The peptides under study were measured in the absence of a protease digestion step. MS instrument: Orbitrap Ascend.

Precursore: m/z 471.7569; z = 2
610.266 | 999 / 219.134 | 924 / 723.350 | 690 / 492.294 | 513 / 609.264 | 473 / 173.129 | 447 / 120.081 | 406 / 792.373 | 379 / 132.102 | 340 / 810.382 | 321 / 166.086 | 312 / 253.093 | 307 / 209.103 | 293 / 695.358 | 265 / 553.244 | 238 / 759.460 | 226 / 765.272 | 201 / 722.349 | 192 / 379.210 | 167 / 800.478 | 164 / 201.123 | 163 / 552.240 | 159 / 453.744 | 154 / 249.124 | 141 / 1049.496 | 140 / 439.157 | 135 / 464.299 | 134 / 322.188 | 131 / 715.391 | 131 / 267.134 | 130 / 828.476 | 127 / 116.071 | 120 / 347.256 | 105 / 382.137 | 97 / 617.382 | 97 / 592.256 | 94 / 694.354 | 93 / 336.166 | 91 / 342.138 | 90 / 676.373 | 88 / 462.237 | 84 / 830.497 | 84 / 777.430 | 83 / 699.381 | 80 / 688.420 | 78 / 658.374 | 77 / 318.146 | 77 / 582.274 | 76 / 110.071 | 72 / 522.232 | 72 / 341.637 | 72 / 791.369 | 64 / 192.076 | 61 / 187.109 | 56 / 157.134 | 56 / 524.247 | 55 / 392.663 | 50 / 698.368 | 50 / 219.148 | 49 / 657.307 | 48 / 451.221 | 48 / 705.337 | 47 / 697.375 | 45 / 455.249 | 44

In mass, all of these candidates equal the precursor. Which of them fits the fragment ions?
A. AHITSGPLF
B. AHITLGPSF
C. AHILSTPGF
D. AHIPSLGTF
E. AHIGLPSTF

AHIGLPSTF, candidate E.

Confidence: almost certain
Peak labels: Imm-H (110.071), Imm-F (120.081), y1 (166.086), b2 (209.103), y2-H2O (249.124), y2 (267.134), b3 (322.188), b4 (379.210), y4 (451.221), a5 (464.299), b5 (492.294), b7-H2O (658.374), b7 (676.373), b8 (777.430)
Probable co-eluting peptide: DHEGLGISI/2 at m/z 470.74, with y1 (132.102), y2 (219.134), b2 (253.093), b3 (382.137), b4 (439.157), b5 (552.240), b6 (609.264), b7 (722.349)